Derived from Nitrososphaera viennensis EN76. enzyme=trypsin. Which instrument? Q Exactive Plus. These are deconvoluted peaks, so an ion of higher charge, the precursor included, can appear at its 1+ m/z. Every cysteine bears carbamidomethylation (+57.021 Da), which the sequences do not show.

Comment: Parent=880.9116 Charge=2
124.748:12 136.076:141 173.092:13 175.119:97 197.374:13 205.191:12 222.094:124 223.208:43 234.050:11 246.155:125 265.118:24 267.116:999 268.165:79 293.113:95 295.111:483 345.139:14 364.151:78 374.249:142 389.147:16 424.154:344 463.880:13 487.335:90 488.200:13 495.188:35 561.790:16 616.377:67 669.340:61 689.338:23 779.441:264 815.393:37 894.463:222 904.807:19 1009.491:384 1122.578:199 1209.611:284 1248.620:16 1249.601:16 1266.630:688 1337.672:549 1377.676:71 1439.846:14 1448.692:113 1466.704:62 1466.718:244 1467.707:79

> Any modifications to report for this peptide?
None to report.

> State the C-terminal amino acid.
Arginine (R)

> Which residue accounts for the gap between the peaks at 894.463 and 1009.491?
Gap of 115.028 observed, consistent with residue mass 115.027 for aspartate (D).

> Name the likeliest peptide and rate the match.
MYEAGSLDDYELKAR 99%

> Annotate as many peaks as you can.
mz,ion
136.076,immonium Y
175.119,y1
246.155,y2
265.118,internal YE-CO
267.116,a2
293.113,internal YE
295.111,b2
345.139,internal EAGS
364.151,internal YEA
374.249,y3
424.154,b3
487.335,y4
495.188,b4
561.790,y9^2
616.377,y5
669.340,y12^2
779.441,y6
815.393,y14^2
894.463,y7
1009.491,y8
1122.578,y9
1209.611,y10
1248.620,y11-H2O
1249.601,y11-NH3
1266.630,y11
1337.672,y12
1448.692,y13-H2O
1466.718,y13